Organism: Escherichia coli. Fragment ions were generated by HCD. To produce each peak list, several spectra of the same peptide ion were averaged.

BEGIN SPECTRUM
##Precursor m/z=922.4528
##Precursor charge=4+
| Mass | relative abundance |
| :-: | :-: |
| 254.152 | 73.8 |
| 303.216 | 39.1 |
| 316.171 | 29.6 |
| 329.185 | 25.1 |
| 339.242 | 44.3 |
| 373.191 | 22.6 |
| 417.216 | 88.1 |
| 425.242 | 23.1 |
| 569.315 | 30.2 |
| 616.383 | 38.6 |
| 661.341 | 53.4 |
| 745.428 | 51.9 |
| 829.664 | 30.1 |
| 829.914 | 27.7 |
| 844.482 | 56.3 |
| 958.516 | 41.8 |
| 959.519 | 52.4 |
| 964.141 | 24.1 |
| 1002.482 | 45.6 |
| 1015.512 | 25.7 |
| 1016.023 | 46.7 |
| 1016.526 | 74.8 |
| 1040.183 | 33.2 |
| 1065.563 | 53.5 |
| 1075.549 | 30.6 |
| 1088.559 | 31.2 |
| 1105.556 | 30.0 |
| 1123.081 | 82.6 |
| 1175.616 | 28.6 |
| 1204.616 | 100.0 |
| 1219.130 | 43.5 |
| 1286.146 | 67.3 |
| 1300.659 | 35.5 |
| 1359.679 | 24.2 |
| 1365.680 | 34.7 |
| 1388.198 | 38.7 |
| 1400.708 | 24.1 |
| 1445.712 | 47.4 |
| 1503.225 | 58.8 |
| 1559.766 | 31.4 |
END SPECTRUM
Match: MAIGPVIDN[Deamidated]GFYYDVDLDRTLTQEDVEALEKR - very strong
Formula: C162H252N40O56S; Monoisotopic mass: 3685.7822 Da; Cleavages seen: 19 of 31; Order taken from the database: M1-I3, P5-V6, L17-Q23, A28-E30, K31-R32
Annotation: 303.216 -> y2; 616.383 -> y5; 745.428 -> y6; 844.482 -> y7; 959.519 -> y8; 1088.559 -> y9; 958.516 -> y16^2+; 1016.023 -> y17^2+; 1065.563 -> y18^2+; 1123.081 -> y19^2+; 1204.616 -> y20^2+; 1286.146 -> y21^2+; 1359.679 -> y22^2+; 1388.198 -> y23^2+; 1445.712 -> y24^2+; 964.141 -> y24^3+; 1503.225 -> y25^2+; 1002.482 -> y25^3+; 1559.766 -> y26^2+; 1040.183 -> y26^3+; 1105.556 -> y28^3+; 316.171 -> b3; 373.191 -> b4; 569.315 -> b6; 1300.659 -> y11-17; 254.152 -> internal-GPV; 425.242 -> internal-PVID; 1016.526 -> y17^2+ M+1